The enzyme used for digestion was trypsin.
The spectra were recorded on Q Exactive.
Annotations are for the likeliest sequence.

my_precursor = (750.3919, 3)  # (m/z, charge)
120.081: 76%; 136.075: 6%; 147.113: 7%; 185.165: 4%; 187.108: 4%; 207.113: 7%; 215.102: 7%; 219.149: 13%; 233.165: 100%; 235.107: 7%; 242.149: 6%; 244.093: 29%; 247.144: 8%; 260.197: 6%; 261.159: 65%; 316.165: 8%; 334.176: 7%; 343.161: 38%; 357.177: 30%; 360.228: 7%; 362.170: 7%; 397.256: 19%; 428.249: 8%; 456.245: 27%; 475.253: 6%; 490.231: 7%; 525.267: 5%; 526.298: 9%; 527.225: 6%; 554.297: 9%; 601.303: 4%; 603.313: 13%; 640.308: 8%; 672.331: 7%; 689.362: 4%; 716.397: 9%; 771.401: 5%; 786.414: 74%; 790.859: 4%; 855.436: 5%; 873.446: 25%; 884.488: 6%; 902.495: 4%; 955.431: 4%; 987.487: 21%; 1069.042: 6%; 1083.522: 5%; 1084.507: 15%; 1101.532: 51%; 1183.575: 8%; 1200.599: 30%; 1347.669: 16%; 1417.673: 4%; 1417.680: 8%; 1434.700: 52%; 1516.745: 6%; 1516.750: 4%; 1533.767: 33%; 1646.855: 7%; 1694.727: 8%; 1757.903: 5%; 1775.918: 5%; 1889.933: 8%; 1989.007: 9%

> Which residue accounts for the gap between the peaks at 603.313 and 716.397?
The spacing comes out at 113.084. That corresponds to leucine or isoleucine (L/I), residue mass 113.084.

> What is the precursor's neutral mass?
Using (m/z − 1.00728) × 3, the mass is 2248.154 Da.

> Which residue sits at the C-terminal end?
K (lysine).

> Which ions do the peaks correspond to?
y1 +K	147.113
y2 +L	260.197
y3 +H	397.256
y4 +E	526.298
y5 +Y	689.362
y6 +P	786.414
y7 +S	873.446
y8 +N	987.487
y9 +N	1101.532
y10 +V	1200.599
y11 +F	1347.669
y12 +S	1434.700
y13 +V	1533.767
y14 +I	1646.855
y16 +DQ	1889.933
y17 +V	1989.007
b2 +LF	261.159
b3 +V	360.228
b4 +D	475.253
b5 +Q	603.313
b6 +I	716.397
b8 +VS	902.495
y5-NH3	672.331
y7-H2O	855.436
y9-H2O	1083.522
y9-NH3	1084.507
y10-NH3	1183.575
y12-NH3	1417.673
y13-NH3	1516.745
b8-H2O	884.488
a2	233.165
internal-VS	187.108
internal-SF-CO	207.113
internal-VD	215.102
internal-FV-CO	219.149
internal-SF	235.107
internal-QI	242.149
internal-DQ	244.093
internal-FV	247.144
internal-VSF-H2O	316.165
internal-VSF	334.176
internal-VDQ	343.161
internal-DQI	357.177
internal-FVD	362.170
internal-QIVS	428.249
internal-VDQI	456.245
internal-FVDQ	490.231
internal-PYEH	527.225
internal-PYEHL	640.308
F immonium	120.081
Y immonium	136.075

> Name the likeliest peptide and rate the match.
LFVDQIVSFVNNSPYEHLK, near certain, 99%

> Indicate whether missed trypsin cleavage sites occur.
It has none.

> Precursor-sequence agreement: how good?
By calculation the m/z is 750.3915, which means an error of +0.5 ppm.

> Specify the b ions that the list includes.
b2, b3, b4, b5, b6 and b8.